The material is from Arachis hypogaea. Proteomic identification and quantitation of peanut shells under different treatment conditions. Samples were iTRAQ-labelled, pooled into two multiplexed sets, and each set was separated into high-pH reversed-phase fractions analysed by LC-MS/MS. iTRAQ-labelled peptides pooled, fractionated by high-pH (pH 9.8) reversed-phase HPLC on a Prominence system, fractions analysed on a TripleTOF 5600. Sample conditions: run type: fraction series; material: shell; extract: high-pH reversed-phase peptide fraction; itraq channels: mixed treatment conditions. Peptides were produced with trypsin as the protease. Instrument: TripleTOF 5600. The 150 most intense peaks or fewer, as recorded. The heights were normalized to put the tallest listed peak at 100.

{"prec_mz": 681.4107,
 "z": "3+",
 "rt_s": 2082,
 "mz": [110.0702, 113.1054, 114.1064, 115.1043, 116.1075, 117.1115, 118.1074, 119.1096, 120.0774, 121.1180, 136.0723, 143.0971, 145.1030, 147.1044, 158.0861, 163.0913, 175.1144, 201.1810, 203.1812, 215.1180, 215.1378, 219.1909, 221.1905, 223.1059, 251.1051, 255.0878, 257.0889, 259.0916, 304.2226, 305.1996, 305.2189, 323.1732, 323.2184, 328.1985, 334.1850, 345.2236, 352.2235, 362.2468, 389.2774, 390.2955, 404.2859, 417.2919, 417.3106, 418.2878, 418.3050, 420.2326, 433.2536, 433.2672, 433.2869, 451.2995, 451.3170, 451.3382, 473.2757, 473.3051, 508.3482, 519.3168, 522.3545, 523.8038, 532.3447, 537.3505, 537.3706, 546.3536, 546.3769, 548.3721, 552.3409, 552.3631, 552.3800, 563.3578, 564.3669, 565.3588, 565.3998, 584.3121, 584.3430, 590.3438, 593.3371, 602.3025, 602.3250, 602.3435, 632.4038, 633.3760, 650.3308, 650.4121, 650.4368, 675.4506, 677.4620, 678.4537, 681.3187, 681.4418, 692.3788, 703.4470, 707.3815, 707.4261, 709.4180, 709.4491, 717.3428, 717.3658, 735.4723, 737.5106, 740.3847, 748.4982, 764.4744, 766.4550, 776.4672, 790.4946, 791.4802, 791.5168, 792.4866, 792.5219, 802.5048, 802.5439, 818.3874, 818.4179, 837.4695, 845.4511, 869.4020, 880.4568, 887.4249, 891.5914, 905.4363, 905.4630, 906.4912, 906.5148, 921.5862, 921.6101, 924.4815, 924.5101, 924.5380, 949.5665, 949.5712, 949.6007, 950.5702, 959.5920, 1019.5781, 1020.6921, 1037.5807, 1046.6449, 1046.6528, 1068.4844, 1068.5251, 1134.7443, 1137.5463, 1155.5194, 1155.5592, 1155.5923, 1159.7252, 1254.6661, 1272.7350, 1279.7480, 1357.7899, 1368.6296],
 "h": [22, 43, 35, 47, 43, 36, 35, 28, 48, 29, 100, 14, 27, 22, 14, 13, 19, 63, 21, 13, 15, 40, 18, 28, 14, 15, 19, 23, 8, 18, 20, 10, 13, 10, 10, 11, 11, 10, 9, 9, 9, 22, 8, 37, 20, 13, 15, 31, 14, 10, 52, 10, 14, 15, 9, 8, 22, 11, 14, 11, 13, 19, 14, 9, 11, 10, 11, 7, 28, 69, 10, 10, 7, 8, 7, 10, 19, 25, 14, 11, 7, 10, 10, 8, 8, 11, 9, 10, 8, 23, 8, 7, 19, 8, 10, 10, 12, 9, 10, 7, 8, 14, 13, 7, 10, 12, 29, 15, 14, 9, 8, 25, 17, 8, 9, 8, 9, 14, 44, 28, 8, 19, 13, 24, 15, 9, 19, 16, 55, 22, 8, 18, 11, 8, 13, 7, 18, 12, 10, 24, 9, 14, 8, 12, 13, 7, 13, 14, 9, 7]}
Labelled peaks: 451.3170 is y1, 522.3545 is y2, 650.4121 is y3, 433.2672 is b1, 546.3536 is b2, 709.4180 is b3, 837.4695 is b5, 924.5101 is b6, 1037.5807 is b7, 632.4038 is y3-18, 906.4912 is b6-18, 1019.5781 is b7-18, 113.1054 is reporter ion, 114.1064 is reporter ion, 115.1043 is reporter ion, 116.1075 is reporter ion, 117.1115 is reporter ion, 118.1074 is reporter ion, 119.1096 is reporter ion, 121.1180 is reporter ion
Best match: [+304.2054]-QLYGASLLEIQAK[+304.2054], 90%
PTMs: an iTRAQ 8-plex tag on the N-terminus and an iTRAQ 8-plex tag on K13
Monoisotopic mass: 2041.2033 Da
Error: +3.4 ppm
Share of listed intensity explained: 20%
Bond coverage: 9 of 12
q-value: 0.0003
Neutral mass: 2041.210 Da